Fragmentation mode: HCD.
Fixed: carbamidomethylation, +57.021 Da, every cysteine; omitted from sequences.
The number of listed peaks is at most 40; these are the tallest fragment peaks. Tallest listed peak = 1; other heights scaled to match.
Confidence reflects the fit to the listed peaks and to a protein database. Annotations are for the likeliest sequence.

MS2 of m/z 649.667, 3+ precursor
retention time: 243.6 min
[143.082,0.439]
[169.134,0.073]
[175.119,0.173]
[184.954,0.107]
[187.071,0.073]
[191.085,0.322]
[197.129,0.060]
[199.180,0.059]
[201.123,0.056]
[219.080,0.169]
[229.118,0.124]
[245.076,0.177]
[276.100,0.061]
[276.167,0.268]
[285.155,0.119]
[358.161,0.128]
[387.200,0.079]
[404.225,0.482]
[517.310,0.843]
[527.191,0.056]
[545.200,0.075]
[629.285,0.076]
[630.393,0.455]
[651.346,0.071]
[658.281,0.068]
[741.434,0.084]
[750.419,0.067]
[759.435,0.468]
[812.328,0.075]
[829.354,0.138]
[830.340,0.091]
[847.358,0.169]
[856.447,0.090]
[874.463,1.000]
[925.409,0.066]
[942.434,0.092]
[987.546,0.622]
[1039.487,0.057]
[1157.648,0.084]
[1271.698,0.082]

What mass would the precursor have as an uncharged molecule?
Result 1945.979 Da; calc: (m/z − 1.00728) × 3.

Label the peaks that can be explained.
175.119  y1
276.167  y2
404.225  y3
517.310  y4
630.393  y5
759.435  y6
874.463  y7
987.546  y8
1157.648  y10
1271.698  y11
219.080  b2
276.100  b3
847.358  b9
387.200  y3-NH3
856.447  y7-H2O
545.200  b6-H2O
658.281  b7-H2O
829.354  b9-H2O
830.340  b9-NH3
942.434  b10-H2O
191.085  a2
187.071  int(GE)
201.123  int(LD-CO)
229.118  int(LD)
245.076  int(DE)
285.155  int(ING)
358.161  int(LDE)

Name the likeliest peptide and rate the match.
SMGEGTINGLLDELLQTR, 0.99

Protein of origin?
Caspase recruitment domain-containing protein 16 (CARD16, Q5EG05), residues 16 to 33 (not unique: other genes encoding it, 1).